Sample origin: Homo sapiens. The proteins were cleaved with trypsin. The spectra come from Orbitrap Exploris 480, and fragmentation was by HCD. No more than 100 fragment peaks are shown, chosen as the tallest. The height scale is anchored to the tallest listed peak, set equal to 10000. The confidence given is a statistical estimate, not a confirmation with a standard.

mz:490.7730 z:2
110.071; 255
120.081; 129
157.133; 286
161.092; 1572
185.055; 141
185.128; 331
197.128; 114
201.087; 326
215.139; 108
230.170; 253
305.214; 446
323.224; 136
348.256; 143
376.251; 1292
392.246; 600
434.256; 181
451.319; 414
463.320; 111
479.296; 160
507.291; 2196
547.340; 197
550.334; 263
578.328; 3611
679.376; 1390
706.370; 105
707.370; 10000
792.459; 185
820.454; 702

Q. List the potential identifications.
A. (tmtpro)-AMAELAA
P(correct): 95%

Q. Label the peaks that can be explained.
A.
161.092  y(2)
376.251  b(1)
507.291  b(2)
578.328  b(3)
707.370  b(4)
820.454  b(5)
348.256  a(1)
479.296  a(2)
550.334  a(3)
679.376  a(4)
792.459  a(5)
157.133  internal-LA-CO
185.128  internal-LA
201.087  internal-AE
305.214  tag ion

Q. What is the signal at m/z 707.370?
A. At m/z 707.370: b(4), corresponding to the first 4 residues (AMAE), charge 1+.

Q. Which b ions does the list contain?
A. b1, b2, b3, b4 and b5.

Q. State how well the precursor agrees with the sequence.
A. The mass error is -1.9 ppm, as the calculated m/z is 490.7739.